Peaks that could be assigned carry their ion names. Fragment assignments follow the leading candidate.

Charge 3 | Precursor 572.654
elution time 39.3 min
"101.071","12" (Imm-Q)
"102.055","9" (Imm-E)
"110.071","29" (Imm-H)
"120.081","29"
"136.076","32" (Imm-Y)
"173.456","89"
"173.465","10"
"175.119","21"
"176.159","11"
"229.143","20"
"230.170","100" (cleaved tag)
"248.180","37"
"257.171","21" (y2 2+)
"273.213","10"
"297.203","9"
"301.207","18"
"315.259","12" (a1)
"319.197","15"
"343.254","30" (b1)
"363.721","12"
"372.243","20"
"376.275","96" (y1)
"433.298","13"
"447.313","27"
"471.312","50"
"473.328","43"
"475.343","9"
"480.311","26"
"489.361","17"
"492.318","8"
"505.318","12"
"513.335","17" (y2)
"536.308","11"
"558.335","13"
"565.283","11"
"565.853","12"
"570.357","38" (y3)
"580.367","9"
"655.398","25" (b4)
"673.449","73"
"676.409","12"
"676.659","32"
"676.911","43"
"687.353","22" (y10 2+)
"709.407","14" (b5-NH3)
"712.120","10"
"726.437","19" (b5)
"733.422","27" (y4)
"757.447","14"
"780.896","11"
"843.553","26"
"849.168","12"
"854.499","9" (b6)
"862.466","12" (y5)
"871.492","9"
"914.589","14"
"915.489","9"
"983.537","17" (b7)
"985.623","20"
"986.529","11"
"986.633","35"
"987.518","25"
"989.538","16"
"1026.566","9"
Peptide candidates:
1. [+229.1629]-IPSQAQEYGHK[+229.1629]	0.99
Modified residues: a TMT 6/10/11-plex tag on the N-terminus and a TMT 6/10/11-plex tag on K11; Calculated mass: 1714.9408 Da; Share of listed intensity explained: 36%; Cleavages seen: 8 of 10; Protein's organism: Homo sapiens; Stretches of unproven order: P2-Q4

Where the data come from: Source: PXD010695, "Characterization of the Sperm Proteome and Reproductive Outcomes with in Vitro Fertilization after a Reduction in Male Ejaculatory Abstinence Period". Species: Homo sapiens. Digest: trypsin. The instrument was Orbitrap Fusion, and the fragmentation method was HCD.